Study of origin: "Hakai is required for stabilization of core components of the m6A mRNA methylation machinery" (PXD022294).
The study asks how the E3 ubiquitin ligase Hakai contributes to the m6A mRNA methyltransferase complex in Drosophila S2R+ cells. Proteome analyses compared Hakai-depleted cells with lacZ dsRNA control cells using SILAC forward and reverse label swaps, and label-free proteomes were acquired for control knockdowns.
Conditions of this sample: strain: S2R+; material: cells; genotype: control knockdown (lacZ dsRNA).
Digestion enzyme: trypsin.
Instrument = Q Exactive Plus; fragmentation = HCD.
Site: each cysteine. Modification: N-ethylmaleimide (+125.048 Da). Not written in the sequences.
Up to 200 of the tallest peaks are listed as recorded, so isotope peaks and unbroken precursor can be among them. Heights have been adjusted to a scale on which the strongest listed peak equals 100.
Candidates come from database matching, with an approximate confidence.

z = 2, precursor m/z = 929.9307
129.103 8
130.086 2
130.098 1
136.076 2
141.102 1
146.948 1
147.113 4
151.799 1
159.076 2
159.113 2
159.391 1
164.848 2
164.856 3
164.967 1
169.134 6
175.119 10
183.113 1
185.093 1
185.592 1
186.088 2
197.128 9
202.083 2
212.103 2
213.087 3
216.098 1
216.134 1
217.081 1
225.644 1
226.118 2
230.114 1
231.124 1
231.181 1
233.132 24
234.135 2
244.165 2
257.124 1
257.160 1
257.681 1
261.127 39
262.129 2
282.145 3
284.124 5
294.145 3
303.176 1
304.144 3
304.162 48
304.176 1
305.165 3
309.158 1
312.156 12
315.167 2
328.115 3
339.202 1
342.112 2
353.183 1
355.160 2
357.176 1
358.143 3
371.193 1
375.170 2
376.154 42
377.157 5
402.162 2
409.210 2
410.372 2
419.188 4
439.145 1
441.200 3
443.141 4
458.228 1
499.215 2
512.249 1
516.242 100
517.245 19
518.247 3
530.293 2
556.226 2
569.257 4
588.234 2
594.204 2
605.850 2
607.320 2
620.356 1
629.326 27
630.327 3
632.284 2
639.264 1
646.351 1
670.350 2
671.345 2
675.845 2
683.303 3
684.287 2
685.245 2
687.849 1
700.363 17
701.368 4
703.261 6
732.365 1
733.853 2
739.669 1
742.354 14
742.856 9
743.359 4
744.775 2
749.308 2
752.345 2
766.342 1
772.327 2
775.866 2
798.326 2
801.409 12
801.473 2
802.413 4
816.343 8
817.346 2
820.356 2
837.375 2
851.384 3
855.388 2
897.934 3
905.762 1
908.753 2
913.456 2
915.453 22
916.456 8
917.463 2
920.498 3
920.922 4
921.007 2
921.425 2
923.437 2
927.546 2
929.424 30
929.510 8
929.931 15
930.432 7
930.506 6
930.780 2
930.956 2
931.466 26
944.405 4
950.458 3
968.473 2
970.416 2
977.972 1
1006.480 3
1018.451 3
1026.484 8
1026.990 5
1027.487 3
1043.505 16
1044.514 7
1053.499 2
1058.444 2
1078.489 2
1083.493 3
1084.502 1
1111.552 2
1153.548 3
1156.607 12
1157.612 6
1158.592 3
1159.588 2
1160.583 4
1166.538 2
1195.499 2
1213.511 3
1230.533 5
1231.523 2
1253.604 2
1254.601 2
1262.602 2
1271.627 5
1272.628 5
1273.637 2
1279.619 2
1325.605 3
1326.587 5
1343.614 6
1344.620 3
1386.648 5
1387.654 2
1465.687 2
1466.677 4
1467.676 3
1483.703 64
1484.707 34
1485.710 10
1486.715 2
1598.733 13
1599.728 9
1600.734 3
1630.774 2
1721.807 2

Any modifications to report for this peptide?
Yes, this peptide has oxidation on M1.

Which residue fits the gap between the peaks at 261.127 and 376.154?
The gap is 115.027, which matches aspartate (D), residue mass 115.027.

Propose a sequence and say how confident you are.
1) M(+15.99)LDPDDLQNTALPDER 0.99

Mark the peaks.
516.242	y4
1483.703	y13
304.162	y2
376.154	b3
261.127	b2
1484.707	y13 iso1
629.326	y5
233.132	a2
915.453	y8
517.245	y4 iso1
700.363	y6
1043.505	y9
929.931	p^2
742.354	y13^2
1598.733	y14
801.409	y7
1156.607	y10
312.156	b3-64
175.119	y1
1485.710	y13 iso2
1599.728	y14 iso1
742.856	y13^2 iso1
197.128	b2-64
1026.484	y9-17
816.343	b7
916.456	y8 iso1
930.432	p^2 iso1
1044.514	y9 iso1
703.261	b6
1157.612	y10 iso1
1343.614	b12
1230.533	b11
1272.628	y11 iso1
1386.648	y12
1271.627	y11
1326.587	b12-17
377.157	b3 iso1
569.257	PDDLQ internal
1466.677	y13-17
944.405	b8
920.922	p-18^2
443.141	DPDD internal
802.413	y7 iso1
701.368	y6 iso1
419.188	y3
743.359	y13^2 iso2
630.327	y5 iso1
1213.511	b11-17
328.115	DPD internal
518.247	y4 iso2
1325.605	b12-18
1600.734	y14 iso2
358.143	b3-18
305.165	y2 iso1
1027.487	y9-17 iso1
441.200	LDPD internal
1344.620	b12 iso1
1467.676	y13-17 iso1
683.303	PDDLQN internal
213.087	DP internal
897.934	p-64^2
752.345	b7-64
817.346	b7 iso1
262.129	b2 iso1
499.215	y4-17
1279.619	b12-64
588.234	b5
1253.604	y11-18
1486.715	y13 iso3
1465.687	y13-18
1058.444	b9
921.425	p-18^2 iso1
1387.654	y12 iso1
1273.637	y11 iso2
234.135	a2 iso1
1166.538	b11-64
917.463	y8 iso2
1254.601	y11-18 iso1
685.245	b6-18
402.162	y3-17
409.210	b4-64
639.264	b6-64
185.093	DP-28 internal
458.228	y8^2
357.176	DLQ internal
216.098	NT internal

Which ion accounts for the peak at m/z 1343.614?
The ion b12 gives the peak at m/z 1343.614; it corresponds to the first 12 residues (MLDPDDLQNTAL), charge 1+.

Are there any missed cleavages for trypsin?
The peptide contains none.

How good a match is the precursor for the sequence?
Referenced to the computed m/z of 929.9280, the error is +2.9 ppm.

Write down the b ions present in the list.
b2, b3, b5, b6, b7, b8, b9, b11 and b12.